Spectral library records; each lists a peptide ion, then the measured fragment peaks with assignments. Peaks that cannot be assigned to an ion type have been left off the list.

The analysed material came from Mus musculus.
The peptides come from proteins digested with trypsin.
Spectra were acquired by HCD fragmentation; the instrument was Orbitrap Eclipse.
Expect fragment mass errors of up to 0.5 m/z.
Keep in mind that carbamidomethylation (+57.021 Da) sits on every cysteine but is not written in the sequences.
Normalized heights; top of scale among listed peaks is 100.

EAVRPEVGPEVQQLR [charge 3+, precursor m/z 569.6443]
398.28	24	y3-H2O
416.33	38	y3
435.43	100	y7++
544.43	77	y4
545.58	28	y4 isotope
643.48	64	y5
644.40	25	y5 isotope
664.42	66	b6-H2O
682.38	30	b6
754.42	63	y13++
763.43	25	b7-H2O
772.54	39	y6
820.49	67	b8-H2O
821.46	33	b8-H2O isotope
838.50	76	b8
839.53	25	b8 isotope
869.53	24	y7
926.60	22	y8
1046.58	21	b10-H2O
1047.52	22	b10-NH3
1064.61	20	b10
How sure: confident

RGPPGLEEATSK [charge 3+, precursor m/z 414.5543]
197.10	18	b2-NH3
214.17	22	b2
217.16	37	y2-NH3
234.17	27	y2
268.16	20	y5++
311.21	18	b3
335.32	20	y3
465.22	100	b5
535.33	23	y5
664.37	34	y6
707.52	16	b7
How sure: confident